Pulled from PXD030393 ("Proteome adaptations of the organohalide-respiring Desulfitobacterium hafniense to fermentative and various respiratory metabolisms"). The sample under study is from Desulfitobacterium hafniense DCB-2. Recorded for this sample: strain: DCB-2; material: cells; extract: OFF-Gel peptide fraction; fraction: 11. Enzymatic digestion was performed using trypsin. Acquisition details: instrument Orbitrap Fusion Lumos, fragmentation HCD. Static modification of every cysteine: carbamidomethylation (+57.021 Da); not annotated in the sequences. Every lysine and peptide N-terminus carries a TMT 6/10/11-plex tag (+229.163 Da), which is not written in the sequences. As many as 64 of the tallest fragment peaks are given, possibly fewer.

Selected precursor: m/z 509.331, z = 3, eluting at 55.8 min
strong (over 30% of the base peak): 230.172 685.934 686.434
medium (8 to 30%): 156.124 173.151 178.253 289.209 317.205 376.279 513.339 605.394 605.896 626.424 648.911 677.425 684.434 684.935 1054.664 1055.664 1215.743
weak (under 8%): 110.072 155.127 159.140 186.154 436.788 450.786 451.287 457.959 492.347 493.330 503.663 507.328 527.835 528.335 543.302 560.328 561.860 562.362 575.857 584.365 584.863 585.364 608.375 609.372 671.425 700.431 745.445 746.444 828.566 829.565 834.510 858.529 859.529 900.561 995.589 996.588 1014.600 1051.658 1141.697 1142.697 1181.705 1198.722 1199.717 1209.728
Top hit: SPEKLHK
Estimated confidence: fairly high
Modified residues: only the fixed ones; Theoretical neutral mass: 1524.9596 Da; Observed mass: 1524.971 Da
Marked peaks:
  110.072 imm. H
  230.172 tag ion
  289.209 a1+
  317.205 b1+
  376.279 y1+
  450.786 b4++
  451.287 b4++ iso1
  492.347 y4++
  507.328 b5++
  513.339 y2+
  543.302 b3+
  575.857 b6++
  584.365 internal PEK
  605.394 y6++
  605.896 y6++ iso1
  626.424 y3+
  834.510 internal PEKLH
  900.561 b4+